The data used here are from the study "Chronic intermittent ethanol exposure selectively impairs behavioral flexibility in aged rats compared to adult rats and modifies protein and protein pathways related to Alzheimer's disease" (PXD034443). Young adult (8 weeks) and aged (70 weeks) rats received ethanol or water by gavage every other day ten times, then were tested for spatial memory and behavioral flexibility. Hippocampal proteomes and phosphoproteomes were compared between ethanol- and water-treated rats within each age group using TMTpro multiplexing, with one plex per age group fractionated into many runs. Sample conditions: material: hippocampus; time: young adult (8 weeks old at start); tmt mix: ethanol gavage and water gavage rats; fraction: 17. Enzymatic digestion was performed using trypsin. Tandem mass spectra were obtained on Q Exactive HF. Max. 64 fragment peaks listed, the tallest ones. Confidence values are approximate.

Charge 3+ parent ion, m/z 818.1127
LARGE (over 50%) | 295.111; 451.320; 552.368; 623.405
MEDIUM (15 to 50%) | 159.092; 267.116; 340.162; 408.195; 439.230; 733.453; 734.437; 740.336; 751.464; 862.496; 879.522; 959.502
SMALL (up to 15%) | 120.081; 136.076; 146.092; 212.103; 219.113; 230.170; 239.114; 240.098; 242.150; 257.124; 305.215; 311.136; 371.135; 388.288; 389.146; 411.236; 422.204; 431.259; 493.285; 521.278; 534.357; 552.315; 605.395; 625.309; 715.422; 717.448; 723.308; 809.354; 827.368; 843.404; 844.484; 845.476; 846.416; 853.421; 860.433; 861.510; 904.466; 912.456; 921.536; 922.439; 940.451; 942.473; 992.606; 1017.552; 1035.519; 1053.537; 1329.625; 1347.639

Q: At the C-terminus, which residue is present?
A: Lysine [K].

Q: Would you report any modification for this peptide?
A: Yes, report a TMTpro tag on K18.

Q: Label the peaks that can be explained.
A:
m/z 136.076: immonium Y
m/z 159.092: immonium W
m/z 212.103: PN internal
m/z 242.150: IQ internal
m/z 257.124: QQ internal
m/z 267.116: a2
m/z 295.111: b2
m/z 305.215: intact tag
m/z 340.162: PNQ internal
m/z 371.135: WDS-H2O internal
m/z 389.146: WDS internal
m/z 408.195: b3
m/z 431.259: y5-H2O 2+
m/z 439.230: PNQV internal
m/z 451.320: y1
m/z 493.285: a4
m/z 521.278: b4
m/z 534.357: y2-H2O
m/z 552.368: y2
m/z 605.395: y3-H2O
m/z 623.405: y3
m/z 625.309: PNQVW internal
m/z 733.453: y4-H2O
m/z 734.437: y4-NH3
m/z 740.336: PNQVWD internal
m/z 751.464: y4
m/z 843.404: b7-NH3
m/z 860.433: b7
m/z 861.510: y5-H2O
m/z 862.496: y5-NH3
m/z 879.522: y5
m/z 942.473: b8-NH3
m/z 959.502: b8
m/z 992.606: y6
m/z 1329.625: b11-H2O
m/z 1347.639: b11

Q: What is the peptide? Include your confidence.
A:
  YMLLPNQVWDSIIQQATK[TMTpro]: 99%

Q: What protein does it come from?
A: Exportin-1 (Xpo1, Q80U96), residues 657 to 674; it is shared, with other genes numbering 1.